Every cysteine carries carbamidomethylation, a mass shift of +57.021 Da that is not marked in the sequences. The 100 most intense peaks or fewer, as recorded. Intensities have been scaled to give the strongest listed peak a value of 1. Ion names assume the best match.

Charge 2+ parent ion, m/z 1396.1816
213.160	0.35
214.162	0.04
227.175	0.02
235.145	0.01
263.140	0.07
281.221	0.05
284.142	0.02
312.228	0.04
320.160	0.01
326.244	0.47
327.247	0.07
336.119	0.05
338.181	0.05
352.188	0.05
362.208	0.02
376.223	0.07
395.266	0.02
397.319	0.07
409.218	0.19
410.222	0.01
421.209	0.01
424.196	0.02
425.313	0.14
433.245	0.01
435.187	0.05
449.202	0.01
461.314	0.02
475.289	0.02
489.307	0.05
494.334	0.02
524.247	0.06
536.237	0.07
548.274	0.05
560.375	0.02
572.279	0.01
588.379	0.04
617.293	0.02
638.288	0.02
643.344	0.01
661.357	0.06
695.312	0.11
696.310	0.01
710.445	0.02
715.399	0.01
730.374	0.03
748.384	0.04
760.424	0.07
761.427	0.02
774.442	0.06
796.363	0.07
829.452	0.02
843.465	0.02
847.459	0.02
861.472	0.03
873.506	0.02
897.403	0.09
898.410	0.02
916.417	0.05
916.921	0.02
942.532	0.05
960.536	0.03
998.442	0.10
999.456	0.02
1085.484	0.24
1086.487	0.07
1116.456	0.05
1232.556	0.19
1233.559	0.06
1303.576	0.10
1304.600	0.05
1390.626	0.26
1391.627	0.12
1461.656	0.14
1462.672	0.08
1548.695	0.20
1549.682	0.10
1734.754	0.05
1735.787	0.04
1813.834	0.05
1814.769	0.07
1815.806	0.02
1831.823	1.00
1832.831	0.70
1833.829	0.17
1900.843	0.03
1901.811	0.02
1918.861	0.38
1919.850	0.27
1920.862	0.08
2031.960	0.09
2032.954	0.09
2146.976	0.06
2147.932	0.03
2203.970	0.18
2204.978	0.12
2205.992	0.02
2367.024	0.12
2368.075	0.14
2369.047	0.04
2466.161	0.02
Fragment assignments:
- 213.160: b2
- 214.162: b2 iso1
- 227.175: internal LL
- 235.145: internal VY-CO
- 263.140: internal VY
- 320.160: internal VYG
- 326.244: b3
- 327.247: b3 iso1
- 336.119: internal YGD
- 338.181: y2
- 376.223: internal LVY
- 397.319: a4
- 409.218: y3
- 410.222: y3 iso1
- 425.313: b4
- 433.245: internal LVYG
- 435.187: internal VYGD
- 449.202: internal YGDL
- 489.307: internal LLVY
- 524.247: y4
- 588.379: b5
- 638.288: y5
- 695.312: y6
- 696.310: y6 iso1
- 760.424: b7
- 761.427: b7 iso1
- 796.363: y7
- 873.506: b8
- 897.403: y8
- 898.410: y8 iso1
- 916.417: y17^2
- 916.921: y17^2 iso1
- 942.532: b9-H2O
- 960.536: b9
- 998.442: y9
- 1085.484: y10
- 1086.487: y10 iso1
- 1232.556: y11
- 1233.559: y11 iso1
- 1303.576: y12
- 1390.626: y13
- 1391.627: y13 iso1
- 1461.656: y14
- 1548.695: y15
- 1734.754: y16
- 1813.834: y17-H2O
- 1814.769: y17-NH3
- 1831.823: y17
- 1832.831: y17 iso1
- 1833.829: y17 iso2
- 1900.843: y18-H2O
- 1901.811: y18-NH3
- 1918.861: y18
- 1919.850: y18 iso1
- 1920.862: y18 iso2
- 2031.960: y19
- 2032.954: y19 iso1
- 2146.976: y20
- 2203.970: y21
- 2204.978: y21 iso1
- 2205.992: y21 iso2
- 2367.024: y22
- 2466.161: y23
Possible sequences:
1) VLLVYGDLSPWSASAFSTTTGNDAYR [99%]
Modifications: none
Formula: C126H187N31O41
Matched intensity: 85%
Neutral mass: 2790.349 Da

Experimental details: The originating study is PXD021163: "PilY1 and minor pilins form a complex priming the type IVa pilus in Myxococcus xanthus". Material from Myxococcus xanthus DK 1622 was analysed. Experimental condition: strain: DK1622 derivative. The protease here was trypsin. The peptides were measured on Q Exactive.